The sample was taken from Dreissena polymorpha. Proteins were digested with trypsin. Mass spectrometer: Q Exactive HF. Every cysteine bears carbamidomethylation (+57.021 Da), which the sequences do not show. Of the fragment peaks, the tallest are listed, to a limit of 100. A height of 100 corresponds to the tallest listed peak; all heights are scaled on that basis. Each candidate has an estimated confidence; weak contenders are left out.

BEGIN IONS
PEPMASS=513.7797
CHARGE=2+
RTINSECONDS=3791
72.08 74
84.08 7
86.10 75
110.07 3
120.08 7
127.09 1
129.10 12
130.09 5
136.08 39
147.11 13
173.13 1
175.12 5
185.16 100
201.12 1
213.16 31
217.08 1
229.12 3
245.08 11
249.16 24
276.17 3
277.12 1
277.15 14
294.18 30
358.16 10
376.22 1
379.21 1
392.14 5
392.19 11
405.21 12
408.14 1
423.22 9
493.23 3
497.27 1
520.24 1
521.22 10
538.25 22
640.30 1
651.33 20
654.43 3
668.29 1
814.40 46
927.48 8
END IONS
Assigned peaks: 147.11 = y(1), 294.18 = y(2), 423.22 = y(3), 538.25 = y(4), 651.33 = y(5), 814.40 = y(6), 927.48 = y(7), 213.16 = b(2), 376.22 = b(3), 129.10 = y(1)-H2O, 130.09 = y(1)-NH3, 276.17 = y(2)-H2O, 277.15 = y(2)-NH3, 405.21 = y(3)-H2O, 520.24 = y(4)-H2O, 521.22 = y(4)-NH3, 185.16 = a(2), 201.12 = ID-CO internal, 217.08 = DE-CO internal, 229.12 = ID internal, 245.08 = DE internal, 358.16 = IDE internal, 72.08 = immonium V, 84.08 = immonium K-NH3, 86.10 = immonium L/I, 120.08 = immonium F, 136.08 = immonium Y
Putative peptide: VLYIDEFK (99%)
Modified residues: none | Calculated monoisotopic mass: 1025.5433 Da | Error: +1.5 ppm | Protein match: Uncharacterized protein (DPMN_145644, A0A9D4J1D9) | Position in protein: 558-565 | Observed mass: 1025.545 Da | Residues whose order the peaks leave open: none